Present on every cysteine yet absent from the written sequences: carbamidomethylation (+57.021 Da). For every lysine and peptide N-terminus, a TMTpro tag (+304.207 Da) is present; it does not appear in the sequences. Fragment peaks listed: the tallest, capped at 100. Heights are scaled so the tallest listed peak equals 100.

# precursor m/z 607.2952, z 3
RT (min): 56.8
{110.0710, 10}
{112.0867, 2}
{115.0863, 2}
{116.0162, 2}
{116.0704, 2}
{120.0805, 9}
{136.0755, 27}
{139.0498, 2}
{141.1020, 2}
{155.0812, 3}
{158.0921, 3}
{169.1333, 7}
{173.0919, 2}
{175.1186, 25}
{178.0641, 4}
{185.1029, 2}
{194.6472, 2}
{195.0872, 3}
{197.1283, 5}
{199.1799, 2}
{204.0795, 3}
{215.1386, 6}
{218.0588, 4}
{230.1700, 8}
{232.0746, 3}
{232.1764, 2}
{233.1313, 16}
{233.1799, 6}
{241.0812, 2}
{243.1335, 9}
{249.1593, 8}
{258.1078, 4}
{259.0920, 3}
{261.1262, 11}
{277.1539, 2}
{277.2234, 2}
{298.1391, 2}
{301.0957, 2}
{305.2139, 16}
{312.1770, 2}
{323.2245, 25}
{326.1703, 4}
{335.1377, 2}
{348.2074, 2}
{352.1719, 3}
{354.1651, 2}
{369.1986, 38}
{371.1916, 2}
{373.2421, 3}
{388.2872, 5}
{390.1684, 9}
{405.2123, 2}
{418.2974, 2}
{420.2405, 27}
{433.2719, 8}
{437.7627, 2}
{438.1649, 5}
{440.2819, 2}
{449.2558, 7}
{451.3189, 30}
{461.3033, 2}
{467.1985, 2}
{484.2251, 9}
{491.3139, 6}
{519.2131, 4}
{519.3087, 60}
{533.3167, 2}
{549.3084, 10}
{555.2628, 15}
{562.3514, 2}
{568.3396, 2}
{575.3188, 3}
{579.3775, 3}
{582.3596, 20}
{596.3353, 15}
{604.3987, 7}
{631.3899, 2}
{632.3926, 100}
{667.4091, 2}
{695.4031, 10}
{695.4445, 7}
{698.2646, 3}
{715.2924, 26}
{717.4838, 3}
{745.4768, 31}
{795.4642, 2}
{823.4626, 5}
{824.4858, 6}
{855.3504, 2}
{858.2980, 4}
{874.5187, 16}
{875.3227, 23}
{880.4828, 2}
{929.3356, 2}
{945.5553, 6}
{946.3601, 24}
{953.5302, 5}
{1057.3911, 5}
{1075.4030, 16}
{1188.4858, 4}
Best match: DVLLEACCADGHR [almost certain, 99%]
Chemical formula: C68[13C]7H123N21[15N]2O25S2 | Calculated monoisotopic mass: 1818.8677 Da | Explained intensity: 59% | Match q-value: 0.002 | Protein match: Fibulin-1 (FBLN1, P23142) | Precursor neutral mass: 1818.864 Da | Termini: one end was not made by the enzyme
Ions assigned: 175.12 -> y1+, 312.18 -> y2+, 369.20 -> y3+, 185.10 -> y3++, 484.23 -> y4+, 555.26 -> y5+, 715.29 -> y6+, 875.32 -> y7+, 438.16 -> y7++, 946.36 -> y8+, 1075.40 -> y9+, 1188.49 -> y10+, 420.24 -> b1+, 519.31 -> b2+, 632.39 -> b3+, 745.48 -> b4+, 874.52 -> b5+, 945.56 -> b6+, 158.09 -> y1-NH3+, 352.17 -> y3-NH3+, 467.20 -> y4-NH3+, 698.26 -> y6-NH3+, 858.30 -> y7-NH3+, 929.34 -> y8-NH3+, 1057.39 -> y9-H2O+, 491.31 -> a2+, 604.40 -> a3+, 717.48 -> a4+, 195.09 -> internal GH, 204.08 -> internal AC-CO, 215.14 -> internal LE-CO, 232.07 -> internal AC, 243.13 -> internal LE, 110.07 -> imm(H), 112.09 -> imm(R-NH3), 305.21 -> intact tag

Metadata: Source species: Homo sapiens. The proteins were cleaved with trypsin. The mass spectrometer used was Orbitrap Exploris 480, with HCD as the fragmentation method.